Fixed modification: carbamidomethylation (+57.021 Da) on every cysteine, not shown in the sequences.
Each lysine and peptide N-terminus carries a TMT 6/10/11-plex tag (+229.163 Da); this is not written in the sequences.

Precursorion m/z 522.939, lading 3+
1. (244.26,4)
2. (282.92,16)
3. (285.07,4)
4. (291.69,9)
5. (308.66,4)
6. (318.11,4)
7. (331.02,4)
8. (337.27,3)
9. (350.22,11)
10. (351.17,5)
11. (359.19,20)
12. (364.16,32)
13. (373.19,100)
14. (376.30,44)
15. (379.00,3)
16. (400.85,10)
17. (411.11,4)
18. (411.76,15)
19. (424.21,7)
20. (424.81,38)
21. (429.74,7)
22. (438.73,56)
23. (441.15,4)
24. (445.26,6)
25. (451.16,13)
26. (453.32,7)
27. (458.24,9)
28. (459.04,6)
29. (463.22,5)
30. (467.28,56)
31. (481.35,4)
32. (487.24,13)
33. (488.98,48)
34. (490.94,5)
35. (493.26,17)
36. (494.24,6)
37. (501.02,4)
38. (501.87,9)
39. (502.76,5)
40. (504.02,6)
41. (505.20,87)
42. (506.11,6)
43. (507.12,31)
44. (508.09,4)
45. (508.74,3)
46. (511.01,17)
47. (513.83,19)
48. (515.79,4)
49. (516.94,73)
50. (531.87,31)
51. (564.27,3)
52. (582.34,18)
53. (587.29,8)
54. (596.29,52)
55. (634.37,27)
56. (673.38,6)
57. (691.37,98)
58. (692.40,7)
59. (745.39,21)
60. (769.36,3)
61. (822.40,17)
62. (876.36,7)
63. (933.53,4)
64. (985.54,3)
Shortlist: {"GHGTYMGEEK": "99%"}
Modified residues: only the fixed ones
Molecular formula: C62[13C]8H109N15[15N]2O21S
Calculated mass: 1565.7914 Da
Matched intensity: 73%
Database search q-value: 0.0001
Species: Homo sapiens
Neutral mass: 1565.795 Da
Fragment matches:
m/z 376.30: y1
m/z 505.20: y2
m/z 634.37: y3
m/z 691.37: y4
m/z 822.40: y5
m/z 411.76: y5²⁺
m/z 985.54: y6
m/z 493.26: y6²⁺
m/z 424.21: b2
m/z 481.35: b3
m/z 582.34: b4
m/z 291.69: b4²⁺
m/z 745.39: b5
m/z 373.19: b5²⁺
m/z 876.36: b6
m/z 438.73: b6²⁺
m/z 933.53: b7
m/z 467.28: b7²⁺
m/z 531.87: b8²⁺
m/z 596.29: b9²⁺
m/z 359.19: y1-NH3
m/z 487.24: y2-H2O
m/z 673.38: y4-H2O
m/z 463.22: b3-H2O
m/z 564.27: b4-H2O
m/z 364.16: b5-H2O²⁺
m/z 458.24: b7-H2O²⁺
m/z 453.32: a3
m/z 516.94: prec-H2O³⁺
m/z 506.11: y2 isotope
m/z 692.40: y4 isotope

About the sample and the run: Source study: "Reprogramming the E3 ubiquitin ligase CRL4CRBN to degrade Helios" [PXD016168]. This one is from Homo sapiens. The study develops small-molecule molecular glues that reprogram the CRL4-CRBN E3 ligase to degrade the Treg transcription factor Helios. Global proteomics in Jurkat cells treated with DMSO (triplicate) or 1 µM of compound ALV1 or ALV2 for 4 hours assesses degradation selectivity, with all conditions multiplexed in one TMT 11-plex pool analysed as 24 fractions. Digestion was done with trypsin. Measured on Orbitrap Fusion Lumos (CID). Fragment masses are of low resolution, good to about 0.5 m/z.